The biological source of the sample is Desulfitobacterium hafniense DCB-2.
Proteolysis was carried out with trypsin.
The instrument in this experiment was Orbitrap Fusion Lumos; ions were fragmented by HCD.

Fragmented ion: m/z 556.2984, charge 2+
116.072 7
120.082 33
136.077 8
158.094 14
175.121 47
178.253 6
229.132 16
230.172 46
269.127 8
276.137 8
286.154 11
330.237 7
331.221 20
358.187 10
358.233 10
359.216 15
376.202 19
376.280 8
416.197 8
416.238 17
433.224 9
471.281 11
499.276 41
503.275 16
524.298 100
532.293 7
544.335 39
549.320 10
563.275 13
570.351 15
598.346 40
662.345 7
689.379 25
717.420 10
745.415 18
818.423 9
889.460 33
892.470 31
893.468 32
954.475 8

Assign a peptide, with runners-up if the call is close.
* [+229.1629]-EGM[+15.9949]VFQR	high, 99%

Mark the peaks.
{"120.08": "immonium F", "158.09": "y1-NH3", "175.12": "y1", "230.17": "whole tag", "286.15": "y2-NH3", "331.22": "a1", "359.22": "b1", "416.24": "b2", "433.22": "y3-NH3", "499.28": "b3-CH4SO", "524.30": "precursor-CH4SO²⁺", "532.29": "y4-NH3", "549.32": "y4", "563.28": "b3", "598.35": "b4-CH4SO", "662.35": "b4", "689.38": "y6-CH4SO", "745.42": "b5-CH4SO"}

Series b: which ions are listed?
b1, b2, b3 and b4.

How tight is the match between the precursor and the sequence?
m/z (calc) = 556.2920; error = +11.5 ppm.